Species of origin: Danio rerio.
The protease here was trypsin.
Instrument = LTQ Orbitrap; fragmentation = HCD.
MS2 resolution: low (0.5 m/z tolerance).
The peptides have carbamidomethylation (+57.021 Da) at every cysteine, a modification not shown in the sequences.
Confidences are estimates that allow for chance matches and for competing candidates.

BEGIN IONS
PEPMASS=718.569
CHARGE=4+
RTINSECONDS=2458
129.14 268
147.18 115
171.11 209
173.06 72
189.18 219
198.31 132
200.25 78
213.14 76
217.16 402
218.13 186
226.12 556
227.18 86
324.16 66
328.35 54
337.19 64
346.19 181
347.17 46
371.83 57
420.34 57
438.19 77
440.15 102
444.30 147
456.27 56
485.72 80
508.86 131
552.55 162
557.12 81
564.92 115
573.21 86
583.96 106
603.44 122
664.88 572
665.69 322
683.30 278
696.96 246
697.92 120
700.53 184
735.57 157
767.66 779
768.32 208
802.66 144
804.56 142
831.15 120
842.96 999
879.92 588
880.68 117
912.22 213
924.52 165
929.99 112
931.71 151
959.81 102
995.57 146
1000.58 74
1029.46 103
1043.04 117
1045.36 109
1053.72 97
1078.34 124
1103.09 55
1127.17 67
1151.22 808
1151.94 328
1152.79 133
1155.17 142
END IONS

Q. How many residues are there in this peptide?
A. Its length is 25 residues.

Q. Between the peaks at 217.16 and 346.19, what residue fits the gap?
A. Measured gap 129.03 versus residue mass 129.04: a match to glutamate (E).

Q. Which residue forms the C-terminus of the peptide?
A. K = lysine.

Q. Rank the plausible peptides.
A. TDEPQPDVKEEAEEEEAKDEEPEAK
Assignment confidence: almost certain, 99%
Not ruled out: none in contention

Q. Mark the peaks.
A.
129.14,y1-H2O+
147.18,y1+
189.18,a2+
200.25,y2-H2O+
217.16,b2+
328.35,b3-H2O+
346.19,b3+
444.30,y4+
508.86,y9++
573.21,y5+
802.66,y14++
842.96,y22+++
931.71,y16++
995.57,y17++
1045.36,y18++
1151.22,y20++